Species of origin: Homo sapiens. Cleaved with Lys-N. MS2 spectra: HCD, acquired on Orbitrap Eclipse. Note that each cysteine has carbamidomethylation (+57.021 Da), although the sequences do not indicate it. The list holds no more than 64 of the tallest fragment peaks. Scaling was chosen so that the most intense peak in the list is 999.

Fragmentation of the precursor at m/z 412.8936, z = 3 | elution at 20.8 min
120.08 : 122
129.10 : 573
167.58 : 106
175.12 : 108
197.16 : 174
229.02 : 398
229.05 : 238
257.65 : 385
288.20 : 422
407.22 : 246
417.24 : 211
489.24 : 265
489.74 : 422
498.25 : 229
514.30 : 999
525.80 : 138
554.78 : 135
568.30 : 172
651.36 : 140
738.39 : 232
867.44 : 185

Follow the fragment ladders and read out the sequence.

Precursor at m/z 412.8936 and 3+, hence neutral mass 1235.659 Da.

Reading the y ions from the C-terminus, with water plus a proton (19.018) as the start:
y1 175.12: +156.10 = R
y2 288.20: +113.08 = L/I
y3 417.24: +129.04 = E
y4 514.30: +97.06 = P
y5 651.36: +137.06 = H
y6 738.39: +87.03 = S
y7 867.44: +129.05 = E
From the final y ion to the full peptide (MH+): 369.23 = an open gap

From these steps alone: (369.23 Da)ESHPELR. L is written for L/I.

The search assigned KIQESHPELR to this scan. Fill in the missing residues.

The gap of 369.23 is KIQ, calculated 369.238.
Peptide mass: 1235.662 Da (calculated).

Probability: 0.99
Fragment ions: 514.30 (y(4)+), 489.74 (y(8)-NH3++), 288.20 (y(2)+), 257.65 (y(4)++), 489.24 (y(8)-H2O++), 407.22 (prec-NH3+++), 738.39 (y(6)+), 498.25 (y(8)++), 417.24 (y(3)+), 867.44 (y(7)+), 568.30 (b(5)-H2O+), 651.36 (y(5)+), 554.78 (y(9)++), 175.12 (y(1)+)